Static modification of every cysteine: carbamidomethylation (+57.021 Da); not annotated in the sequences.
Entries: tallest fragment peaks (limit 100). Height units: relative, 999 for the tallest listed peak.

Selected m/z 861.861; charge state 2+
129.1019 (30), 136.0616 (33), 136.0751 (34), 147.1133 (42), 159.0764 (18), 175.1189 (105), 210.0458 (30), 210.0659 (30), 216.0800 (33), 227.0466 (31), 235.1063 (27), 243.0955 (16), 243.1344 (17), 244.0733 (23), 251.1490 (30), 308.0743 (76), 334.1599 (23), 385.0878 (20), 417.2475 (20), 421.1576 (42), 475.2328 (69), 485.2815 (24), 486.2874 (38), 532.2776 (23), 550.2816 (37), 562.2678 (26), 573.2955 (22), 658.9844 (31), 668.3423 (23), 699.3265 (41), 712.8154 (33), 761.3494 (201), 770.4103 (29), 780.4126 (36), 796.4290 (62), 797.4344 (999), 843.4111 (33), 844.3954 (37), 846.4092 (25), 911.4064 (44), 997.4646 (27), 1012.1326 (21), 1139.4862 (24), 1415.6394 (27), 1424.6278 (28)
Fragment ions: {"y1-18": 129.1019, "imm. Y": 136.0751, "y1": 147.1133, "b2-64": 244.0733, "b2": 308.0743, "b3": 421.1576, "y4": 475.2328, "y5": 562.2678, "y6": 699.3265, "y8": 911.4064, "y10": 1139.4862, "y12": 1415.6394}
Rank 1: CM(ox)LYNNPDHSPCAK - 99%
Modifications: oxidation on M2 | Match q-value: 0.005

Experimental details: The study covers Caenorhabditis elegans and Homo sapiens. The sample was digested using trypsin. Fragmentation by HCD; spectra measured on Q Exactive HF.